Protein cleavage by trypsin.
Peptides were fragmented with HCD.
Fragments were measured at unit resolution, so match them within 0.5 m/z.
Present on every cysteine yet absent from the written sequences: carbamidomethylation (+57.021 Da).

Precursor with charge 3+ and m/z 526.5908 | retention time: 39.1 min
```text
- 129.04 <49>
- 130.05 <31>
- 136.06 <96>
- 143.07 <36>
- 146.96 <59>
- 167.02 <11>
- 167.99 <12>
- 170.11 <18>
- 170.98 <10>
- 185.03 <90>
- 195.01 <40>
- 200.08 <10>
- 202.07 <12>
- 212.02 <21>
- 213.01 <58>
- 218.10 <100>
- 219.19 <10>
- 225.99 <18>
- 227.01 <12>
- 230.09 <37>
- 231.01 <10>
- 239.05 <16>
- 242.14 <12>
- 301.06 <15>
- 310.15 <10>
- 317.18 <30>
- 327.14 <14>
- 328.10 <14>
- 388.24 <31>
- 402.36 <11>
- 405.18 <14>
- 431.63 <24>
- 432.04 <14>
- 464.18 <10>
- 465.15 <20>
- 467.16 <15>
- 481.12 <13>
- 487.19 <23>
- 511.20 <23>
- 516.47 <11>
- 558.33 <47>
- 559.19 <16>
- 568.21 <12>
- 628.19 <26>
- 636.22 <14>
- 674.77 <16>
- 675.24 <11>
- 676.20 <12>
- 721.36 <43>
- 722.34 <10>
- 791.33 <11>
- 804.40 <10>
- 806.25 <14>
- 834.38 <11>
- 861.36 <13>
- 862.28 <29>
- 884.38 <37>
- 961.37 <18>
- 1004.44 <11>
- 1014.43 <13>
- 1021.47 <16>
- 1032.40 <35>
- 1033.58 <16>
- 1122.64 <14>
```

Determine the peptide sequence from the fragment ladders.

The precursor is at m/z 526.5908, its charge is 3+, and its neutral mass is 1576.751 Da.

For the y series, read from the C-terminus and start from water plus a proton (19.018):
y1 146.96: +127.94 = K/Q
y2 218.10: +71.14 = A
y3 317.18: +99.08 = V
y4 388.24: +71.06 = A
y5 487.19: +98.95 = V
y6 558.33: +71.14 = A
y7 721.36: +163.03 = Y
y8 884.38: +163.02 = Y
y9 1021.47: +137.09 = H
y10 1122.64: +101.17 = T
Going from the last y ion to the whole peptide (MH+): 455.12 = unidentified residues

From these steps alone: {455.12}THYYAVAVA(K/Q).

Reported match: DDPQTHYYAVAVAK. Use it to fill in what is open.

- DDPQ: calculated 455.165, observed 455.12
Its calculated mass is 1576.752 Da, and the precursor gives 1576.751.

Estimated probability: 99%
Assignments:
129.04	y1-H2O
136.06	immonium Y
146.96	y1
200.08	y2-H2O
213.01	b2-H2O
218.10	y2
310.15	b3-H2O
317.18	y3
328.10	b3
388.24	y4
487.19	y5
511.20	y9 2+ or b8 2+
558.33	y6
559.19	y6 isotope
674.77	y12 2+
676.20	b6-H2O
721.36	y7
722.34	y7 isotope
884.38	y8
1004.44	y9-NH3
1021.47	y9
1122.64	y10